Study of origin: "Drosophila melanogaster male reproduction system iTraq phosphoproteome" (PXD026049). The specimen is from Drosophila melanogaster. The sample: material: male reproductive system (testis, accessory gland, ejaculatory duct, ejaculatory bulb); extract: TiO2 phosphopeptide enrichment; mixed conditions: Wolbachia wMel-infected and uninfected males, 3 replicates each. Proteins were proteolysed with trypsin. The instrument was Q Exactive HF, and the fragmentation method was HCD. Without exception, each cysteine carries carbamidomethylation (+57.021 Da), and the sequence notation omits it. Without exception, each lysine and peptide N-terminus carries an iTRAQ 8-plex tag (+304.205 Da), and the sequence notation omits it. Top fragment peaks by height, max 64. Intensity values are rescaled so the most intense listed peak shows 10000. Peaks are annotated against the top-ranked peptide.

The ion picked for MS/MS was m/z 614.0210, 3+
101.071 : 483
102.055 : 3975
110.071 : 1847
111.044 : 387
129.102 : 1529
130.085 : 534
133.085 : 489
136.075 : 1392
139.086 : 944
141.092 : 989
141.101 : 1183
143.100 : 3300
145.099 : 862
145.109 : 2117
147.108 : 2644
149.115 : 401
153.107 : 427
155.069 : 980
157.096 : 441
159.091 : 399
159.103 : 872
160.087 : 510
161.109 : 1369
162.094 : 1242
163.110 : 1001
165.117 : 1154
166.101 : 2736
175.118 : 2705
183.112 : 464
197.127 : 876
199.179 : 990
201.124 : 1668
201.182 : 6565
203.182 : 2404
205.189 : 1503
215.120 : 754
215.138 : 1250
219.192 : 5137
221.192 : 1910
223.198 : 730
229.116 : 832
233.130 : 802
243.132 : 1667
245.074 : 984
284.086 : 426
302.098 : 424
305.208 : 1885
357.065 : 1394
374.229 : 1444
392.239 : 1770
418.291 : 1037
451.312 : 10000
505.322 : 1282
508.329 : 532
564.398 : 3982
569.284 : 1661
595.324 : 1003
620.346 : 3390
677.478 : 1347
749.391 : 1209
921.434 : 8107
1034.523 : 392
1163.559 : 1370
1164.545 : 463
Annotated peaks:
y1: 451.31
y2: 564.40
y3: 677.48
b1: 392.24
b2: 505.32
b3: 620.35
b4: 749.39
b6: 921.43
b7: 1034.52
b8: 1163.56
Imm-E: 102.06
tag ion: 305.21
Ranked matches:
1. SLDEGDIELLK - 99%
Modifications: only the fixed ones | Formula: C67[13C]14H138N18[15N]2O27 | Error: -2.1 ppm | Share of listed intensity explained: 36% | Cleavages seen: 9 of 10 | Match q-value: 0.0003 | Protein match: 26S proteasome regulatory subunit 7 (Rpt1, Q7KMQ0) | Location: 24-34 | Protein's organism: Drosophila melanogaster | Order taken from the database: G5-D6